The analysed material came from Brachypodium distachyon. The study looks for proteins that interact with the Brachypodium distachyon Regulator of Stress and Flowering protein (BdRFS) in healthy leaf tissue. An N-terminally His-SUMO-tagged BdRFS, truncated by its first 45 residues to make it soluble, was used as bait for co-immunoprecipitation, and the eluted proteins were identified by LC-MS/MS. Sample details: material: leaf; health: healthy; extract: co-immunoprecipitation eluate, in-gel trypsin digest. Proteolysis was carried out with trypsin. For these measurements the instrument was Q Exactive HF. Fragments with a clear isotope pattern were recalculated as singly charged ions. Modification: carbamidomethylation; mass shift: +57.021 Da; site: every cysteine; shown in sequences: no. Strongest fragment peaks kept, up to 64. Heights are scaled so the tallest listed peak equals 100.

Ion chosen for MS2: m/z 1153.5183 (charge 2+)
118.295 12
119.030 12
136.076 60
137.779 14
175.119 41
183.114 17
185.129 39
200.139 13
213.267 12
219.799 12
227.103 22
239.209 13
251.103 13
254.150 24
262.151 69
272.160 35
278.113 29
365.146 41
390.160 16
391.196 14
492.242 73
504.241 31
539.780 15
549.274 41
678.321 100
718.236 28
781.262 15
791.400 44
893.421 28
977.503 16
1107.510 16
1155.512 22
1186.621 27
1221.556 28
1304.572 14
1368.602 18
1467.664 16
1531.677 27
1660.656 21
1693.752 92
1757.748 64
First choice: LASYNPEYM(+15.99)DESVLWTESR
Assignment confidence: 99%
Other candidates: none
Modifications: oxidation on M9; Intensity explained: 64%; Cleavages seen: 13 of 18; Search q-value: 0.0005; From protein: PH domain-containing protein (LOC100824481, I1HC41); Residues: 257-275; Protein's organism: Brachypodium distachyon; Residues whose order the peaks leave open: L1-A2, Y4-N5, P6-E7, D10-E11, S12-V13
Fragment annotation: 136.076 imm(Y), 175.119 y1, 185.129 b2, 227.103 int(PE), 251.103 int(SY), 254.150 b3-H2O, 262.151 y2, 272.160 b3, 278.113 int(YN), 365.146 int(SYN), 391.196 y3, 492.242 y4, 549.274 b5, 678.321 y5, 791.400 y6, 977.503 y8, 1221.556 y10, 1368.602 y11, 1531.677 y12, 1757.748 y14